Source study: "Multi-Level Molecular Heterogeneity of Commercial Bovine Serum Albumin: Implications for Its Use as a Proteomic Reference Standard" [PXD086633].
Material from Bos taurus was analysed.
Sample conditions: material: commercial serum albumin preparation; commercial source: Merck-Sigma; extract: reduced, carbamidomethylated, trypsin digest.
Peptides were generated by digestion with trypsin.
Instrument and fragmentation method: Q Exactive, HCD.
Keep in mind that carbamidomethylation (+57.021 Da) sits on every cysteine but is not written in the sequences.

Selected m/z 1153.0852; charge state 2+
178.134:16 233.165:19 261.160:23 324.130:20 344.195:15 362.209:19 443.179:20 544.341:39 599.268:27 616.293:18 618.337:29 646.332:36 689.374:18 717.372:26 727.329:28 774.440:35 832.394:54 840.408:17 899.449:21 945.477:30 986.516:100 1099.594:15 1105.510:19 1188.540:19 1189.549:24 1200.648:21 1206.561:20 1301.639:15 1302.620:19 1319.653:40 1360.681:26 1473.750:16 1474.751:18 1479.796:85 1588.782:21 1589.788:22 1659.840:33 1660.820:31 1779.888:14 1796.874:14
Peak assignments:
233.165: a2+
261.160: b2+
324.130: HAD internal
344.195: b3-H2O+
362.209: b3+
443.179: PDTE internal
544.341: y4+
599.268: PDTEK[+27.9949] internal
618.337: a5+
646.332: b5+
689.374: a6+
717.372: b6+
727.329: PDTEK[+27.9949]Q internal
774.440: y6+
832.394: b7+
945.477: b8+
986.516: y8+
1099.594: y9+
1105.510: b9+
1188.540: b10-H2O+
1189.549: b10-H2O+ iso1
1200.648: y10+
1206.561: b10+
1301.639: b11-H2O+
1319.653: b11+
1360.681: y11+
1473.750: y12+
1474.751: y12+ iso1
1588.782: y13+
1589.788: y13+ iso1
1659.840: y14+
1779.888: y15-NH3+
1796.874: y15+
Proposed peptide: LFTFHADICTLPDTEK[+27.9949]QIK (prob. 90%)
Molecular formula: C104H161N25O32S; Error: +4.3 ppm; Explained intensity: 81%; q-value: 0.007; Measured neutral mass: 2304.156 Da; Order not fixed by the main ion series: L1-F2, P12-D13, T14-E15, K16-K19